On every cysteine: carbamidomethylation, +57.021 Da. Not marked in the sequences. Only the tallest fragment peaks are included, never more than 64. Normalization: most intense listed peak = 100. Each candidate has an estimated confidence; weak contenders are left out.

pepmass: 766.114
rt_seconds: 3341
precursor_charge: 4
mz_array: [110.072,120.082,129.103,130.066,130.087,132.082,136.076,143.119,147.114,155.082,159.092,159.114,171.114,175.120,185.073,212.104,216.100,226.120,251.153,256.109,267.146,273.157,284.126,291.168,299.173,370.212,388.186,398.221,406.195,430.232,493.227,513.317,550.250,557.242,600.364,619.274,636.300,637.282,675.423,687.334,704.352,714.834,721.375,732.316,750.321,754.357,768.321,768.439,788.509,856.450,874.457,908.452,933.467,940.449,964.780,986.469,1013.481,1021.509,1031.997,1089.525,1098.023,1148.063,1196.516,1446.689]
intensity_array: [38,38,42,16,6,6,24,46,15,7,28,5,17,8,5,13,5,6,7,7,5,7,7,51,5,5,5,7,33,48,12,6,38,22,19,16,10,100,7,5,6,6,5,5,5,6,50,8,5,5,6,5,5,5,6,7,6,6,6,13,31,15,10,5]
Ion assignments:
147.114  y1 +K
291.168  y3 +GS
406.195  y4 +N(+0.98)
493.227  y5 +S
550.250  y6 +G
637.282  y7 +S
768.321  y8 +M
1196.516  y12
171.114  b2 +GI
299.173  b3 +Q
370.212  b4 +A
874.457  b8
933.467  b16++
1098.023  b19++ +NTN
129.103  y1-H2O
130.087  y1-NH3
273.157  y3-H2O
388.186  y4-H2O
619.274  y7-H2O
750.321  y8-H2O
714.834  y14-H2O++
856.450  b8-H2O
1031.997  b18-H2O++
1089.525  b19-NH3++
143.119  a2
216.100  int(NT)
251.153  int(HL)
398.221  int(FHL)
110.072  imm H
120.082  imm F
159.092  imm W
First choice: GIQAFRNSFSSSWFHLNTNVMSGSN(+0.98)GSK (prob. 0.99)
Molecular formula: C133H197N39O43S | Theoretical neutral mass: 3060.4148 Da | Matched intensity: 67% | Bonds covered: 13 of 27 | From protein: ADP-ribose pyrophosphatase, mitochondrial (NUDT9, Q9BW91) | Protein positions: 31-58 | Protein's organism: Homo sapiens | Measured neutral mass: 3060.427 Da | Residues the ladder does not order: G1-I2, F5-S8, F9-L16, N17-N19, G26-S27

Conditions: Material from Homo sapiens was analysed. Proteins were cut into peptides with trypsin. Fragmentation was carried out by HCD.